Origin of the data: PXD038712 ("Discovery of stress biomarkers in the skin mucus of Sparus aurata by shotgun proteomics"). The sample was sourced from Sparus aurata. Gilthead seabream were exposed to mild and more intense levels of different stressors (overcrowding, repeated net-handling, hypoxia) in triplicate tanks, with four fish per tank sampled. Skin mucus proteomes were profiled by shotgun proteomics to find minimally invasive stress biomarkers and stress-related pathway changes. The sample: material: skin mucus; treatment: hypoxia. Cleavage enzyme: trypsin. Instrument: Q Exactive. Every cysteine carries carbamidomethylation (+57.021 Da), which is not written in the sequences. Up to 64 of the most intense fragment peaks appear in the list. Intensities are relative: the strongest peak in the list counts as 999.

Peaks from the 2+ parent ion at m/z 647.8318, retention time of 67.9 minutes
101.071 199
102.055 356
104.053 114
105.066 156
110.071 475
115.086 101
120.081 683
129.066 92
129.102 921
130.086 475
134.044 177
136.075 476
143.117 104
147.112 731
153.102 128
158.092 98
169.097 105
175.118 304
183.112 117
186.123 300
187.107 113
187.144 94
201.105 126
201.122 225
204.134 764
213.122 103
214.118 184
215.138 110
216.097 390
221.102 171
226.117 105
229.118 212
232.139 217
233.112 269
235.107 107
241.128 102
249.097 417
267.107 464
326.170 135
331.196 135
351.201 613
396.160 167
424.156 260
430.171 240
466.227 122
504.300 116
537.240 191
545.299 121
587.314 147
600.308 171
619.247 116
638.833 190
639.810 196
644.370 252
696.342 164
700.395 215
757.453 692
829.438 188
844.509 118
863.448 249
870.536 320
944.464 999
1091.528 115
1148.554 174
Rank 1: TRESILEDFGK (confidence 0.90)
Theoretical neutral mass: 1293.6565 Da | Bonds covered: 6 of 10 | Taxon: Sparus aurata | Stretches of unproven order: T1-I5
Identified fragments: imm. E (102.055), imm. F (120.081), y1-H2O+ (129.102), y1-NH3+ (130.086), y1+ (147.112), y2-H2O+ (186.123), y2-NH3+ (187.107), y2+ (204.134), b2-NH3+ (241.128), y3+ (351.201), y4+ (466.227), b5+ (587.314), precursor-H2O++ (638.833), b6+ (700.395), b7+ (829.438), b8+ (944.464), b9+ (1091.528), b10+ (1148.554)